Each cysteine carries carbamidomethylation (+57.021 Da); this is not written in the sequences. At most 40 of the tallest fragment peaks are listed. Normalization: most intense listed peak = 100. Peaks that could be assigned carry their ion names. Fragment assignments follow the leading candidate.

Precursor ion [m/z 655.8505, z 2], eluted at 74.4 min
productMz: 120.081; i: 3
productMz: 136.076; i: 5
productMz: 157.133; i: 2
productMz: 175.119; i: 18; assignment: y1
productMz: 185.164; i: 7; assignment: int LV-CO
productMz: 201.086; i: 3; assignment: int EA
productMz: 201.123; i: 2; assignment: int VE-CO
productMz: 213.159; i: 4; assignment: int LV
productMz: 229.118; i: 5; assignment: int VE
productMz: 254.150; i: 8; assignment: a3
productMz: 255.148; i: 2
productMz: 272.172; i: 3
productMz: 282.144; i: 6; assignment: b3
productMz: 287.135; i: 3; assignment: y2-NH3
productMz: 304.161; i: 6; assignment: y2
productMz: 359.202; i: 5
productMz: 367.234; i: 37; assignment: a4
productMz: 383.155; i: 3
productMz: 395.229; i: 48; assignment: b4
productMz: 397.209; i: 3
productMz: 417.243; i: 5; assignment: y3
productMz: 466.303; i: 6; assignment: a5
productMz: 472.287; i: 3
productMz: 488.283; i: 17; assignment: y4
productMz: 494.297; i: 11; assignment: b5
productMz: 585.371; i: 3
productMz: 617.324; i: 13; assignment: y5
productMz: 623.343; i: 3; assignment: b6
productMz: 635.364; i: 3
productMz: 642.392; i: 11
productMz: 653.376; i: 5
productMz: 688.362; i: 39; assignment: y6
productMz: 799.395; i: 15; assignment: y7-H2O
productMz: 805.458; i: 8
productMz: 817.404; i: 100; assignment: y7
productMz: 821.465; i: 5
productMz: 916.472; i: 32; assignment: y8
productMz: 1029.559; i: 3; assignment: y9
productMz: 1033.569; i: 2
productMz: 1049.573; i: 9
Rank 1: [-17.0265]-QGILVEAEALER
Posterior probability: 0.99
Elemental formula: C57H95N15O20
Calculated monoisotopic mass: 1309.6878 Da
Error: -1.0 ppm
Bonds covered: 9 of 11
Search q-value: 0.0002
Residues the ladder does not order: Q1-I3

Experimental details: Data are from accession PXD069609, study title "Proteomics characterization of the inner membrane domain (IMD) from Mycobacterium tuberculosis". Origin (species): Mycobacterium tuberculosis TBR27. The sample: material: inner membrane domain fraction; medium: Middlebrook 7H9 with OADC. The enzyme used for digestion was trypsin. Tandem mass spectra were obtained on Q Exactive.